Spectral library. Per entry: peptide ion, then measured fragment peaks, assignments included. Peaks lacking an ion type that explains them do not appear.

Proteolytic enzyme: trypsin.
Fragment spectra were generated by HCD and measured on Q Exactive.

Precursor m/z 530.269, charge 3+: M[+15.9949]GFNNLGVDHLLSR
110.072 -> I=592 = imm. H
120.081 -> I=999 = imm. F
175.119 -> I=271 = y1
205.063 -> I=121 = b2
262.150 -> I=99 = y2
375.235 -> I=158 = y3
488.319 -> I=249 = y4
625.379 -> I=338 = y5
740.405 -> I=230 = y6
896.498 -> I=394 = y8
Conf.: near certain, 99%

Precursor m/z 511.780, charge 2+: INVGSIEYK
72.081 -> I=137 = imm. V
84.045 -> I=76 = imm. E-H2O
84.081 -> I=129 = imm. K-NH3
86.097 -> I=999 = imm. L/I
87.056 -> I=37 = imm. N
102.055 -> I=47 = imm. E
129.102 -> I=141 = y1-H2O
130.087 -> I=47 = y1-NH3
136.076 -> I=301 = imm. Y
147.113 -> I=68 = y1
173.128 -> I=35 = internal-SI-CO
183.113 -> I=67 = internal-SI-H2O
186.123 -> I=42 = internal-NV-CO
200.140 -> I=38 = a2
201.124 -> I=32 = internal-SI
211.108 -> I=48 = b2-NH3
214.119 -> I=25 = internal-NV
228.134 -> I=165 = b2
243.134 -> I=22 = internal-IE
310.176 -> I=124 = y2
387.188 -> I=33 = internal-GSIE
421.208 -> I=40 = y3-H2O
439.221 -> I=32 = y3
552.307 -> I=20 = y4
639.337 -> I=26 = y5
696.356 -> I=77 = y6
795.421 -> I=45 = y7
909.466 -> I=46 = y8
Conf.: near certain, 99%

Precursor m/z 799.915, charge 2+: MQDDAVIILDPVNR
175.118 -> I=85 = y1
244.092 -> I=76 = internal-QD
260.107 -> I=83 = b2
430.157 -> I=66 = internal-QDDA
468.262 -> I=48 = y4-NH3
485.282 -> I=999 = y4
490.160 -> I=65 = b4
561.207 -> I=52 = b5
600.310 -> I=87 = y5
713.391 -> I=85 = y6
826.473 -> I=176 = y7
939.555 -> I=258 = y8
1038.623 -> I=111 = y9
Conf.: near certain, 99%